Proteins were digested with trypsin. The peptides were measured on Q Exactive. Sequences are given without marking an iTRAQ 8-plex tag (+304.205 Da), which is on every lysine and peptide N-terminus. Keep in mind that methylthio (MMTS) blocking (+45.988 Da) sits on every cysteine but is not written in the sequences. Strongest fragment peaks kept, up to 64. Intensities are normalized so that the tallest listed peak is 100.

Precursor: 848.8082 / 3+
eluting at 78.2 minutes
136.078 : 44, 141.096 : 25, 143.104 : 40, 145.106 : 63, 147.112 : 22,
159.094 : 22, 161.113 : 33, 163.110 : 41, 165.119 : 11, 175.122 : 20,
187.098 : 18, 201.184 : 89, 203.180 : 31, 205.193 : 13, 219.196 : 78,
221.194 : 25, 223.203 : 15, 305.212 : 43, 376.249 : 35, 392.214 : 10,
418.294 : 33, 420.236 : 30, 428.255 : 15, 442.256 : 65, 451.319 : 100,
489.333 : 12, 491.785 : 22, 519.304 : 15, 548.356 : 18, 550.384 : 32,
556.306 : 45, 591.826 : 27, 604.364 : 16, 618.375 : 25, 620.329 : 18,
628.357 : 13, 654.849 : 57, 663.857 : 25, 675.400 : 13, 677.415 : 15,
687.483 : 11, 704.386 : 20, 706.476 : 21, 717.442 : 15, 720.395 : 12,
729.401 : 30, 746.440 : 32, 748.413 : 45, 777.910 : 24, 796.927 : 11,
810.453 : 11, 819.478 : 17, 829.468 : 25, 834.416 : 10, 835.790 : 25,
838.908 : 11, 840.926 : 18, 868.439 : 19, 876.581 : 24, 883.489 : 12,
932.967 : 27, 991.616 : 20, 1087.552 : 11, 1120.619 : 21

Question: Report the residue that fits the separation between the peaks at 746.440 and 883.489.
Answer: The separation is 137.049, consistent with histidine (H) at residue mass 137.059.

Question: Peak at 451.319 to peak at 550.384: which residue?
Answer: Observed 99.065, residue mass 99.068, matched to valine (V).

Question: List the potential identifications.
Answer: AIN(+0.98)AAHVEAGSVENGIGVVK [99%]

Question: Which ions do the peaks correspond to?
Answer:
| m/z | ion |
|---|---|
| 451.319 | y1 |
| 442.256 | b6(2+) |
| 654.849 | b11-H2O(2+) |
| 556.306 | b8(2+) |
| 305.212 | intact tag |
| 376.249 | b1 |
| 550.384 | y2 |
| 746.440 | b5 |
| 729.401 | b5-NH3 |
| 591.826 | b9(2+) |
| 663.857 | b11(2+) |
| 777.910 | b13(2+) |
| 876.581 | y6 |
| 491.785 | b7(2+) |
| 706.476 | y4 |
| 704.386 | b12-H2O(2+) |
| 620.329 | b10(2+) |
| 604.364 | b3 |
| 675.400 | b4 |
| 489.333 | b2 |
| 883.489 | b6 |

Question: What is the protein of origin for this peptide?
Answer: ATP-dependent 6-phosphofructokinase (PFK, A0A6A5NI10, Lupinus albus), residues 242 to 261 (other genes whose proteins hold it: 1).

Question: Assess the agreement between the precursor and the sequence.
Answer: That is an error of -5.5 ppm, since the calculated m/z is 848.8129.

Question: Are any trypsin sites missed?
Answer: It has none.

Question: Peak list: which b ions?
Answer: b1, b2, b3, b4, b5, b6, b7, b8, b9, b10, b11 and b13.